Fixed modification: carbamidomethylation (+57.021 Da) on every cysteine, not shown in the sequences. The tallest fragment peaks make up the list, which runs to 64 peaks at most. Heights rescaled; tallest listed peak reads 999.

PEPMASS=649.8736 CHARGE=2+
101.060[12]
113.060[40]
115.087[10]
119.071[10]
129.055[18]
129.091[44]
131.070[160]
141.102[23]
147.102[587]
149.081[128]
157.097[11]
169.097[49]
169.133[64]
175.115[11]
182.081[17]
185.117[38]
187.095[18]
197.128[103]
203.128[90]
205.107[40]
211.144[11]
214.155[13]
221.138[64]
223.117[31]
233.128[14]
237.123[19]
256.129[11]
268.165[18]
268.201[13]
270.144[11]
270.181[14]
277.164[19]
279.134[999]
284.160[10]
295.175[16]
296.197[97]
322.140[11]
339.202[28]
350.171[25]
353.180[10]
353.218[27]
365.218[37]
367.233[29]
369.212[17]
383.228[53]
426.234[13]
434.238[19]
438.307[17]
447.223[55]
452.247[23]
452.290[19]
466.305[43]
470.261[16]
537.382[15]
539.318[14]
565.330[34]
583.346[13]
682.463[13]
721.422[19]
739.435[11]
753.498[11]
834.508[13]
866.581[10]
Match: VGLPVVSSIPAPY
Estimated confidence: 0.99
Formula: C62H99N13O17 | Monoisotopic mass: 1297.7282 Da | Explained intensity: 43% | Bonds covered: 9 of 12 | Precursor neutral mass: 1297.733 Da | Cleavage: one end was not made by the enzyme
Fragment matches: 182.081 y1, 279.134 y2, 350.171 y3, 447.223 y4, 157.097 b2, 270.181 b3, 367.233 b4, 466.305 b5, 739.435 b8, 721.422 b8-18, 834.508 b9-18, 438.307 a5, 268.165 internal GLP, 296.197 internal PVV, 369.212 internal SIPA, 383.228 internal PVVS, 470.261 internal PVVSS, 583.346 internal PVVSSI

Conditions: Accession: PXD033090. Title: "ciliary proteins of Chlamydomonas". Derived from Chlamydomonas reinhardtii. Conditions of this sample: strain: 21gr (CC-1690, mt+); genotype: wild type; material: cilia. Proteins were proteolysed with trypsin. Mass spectrometer Q Exactive HF, fragmentation HCD.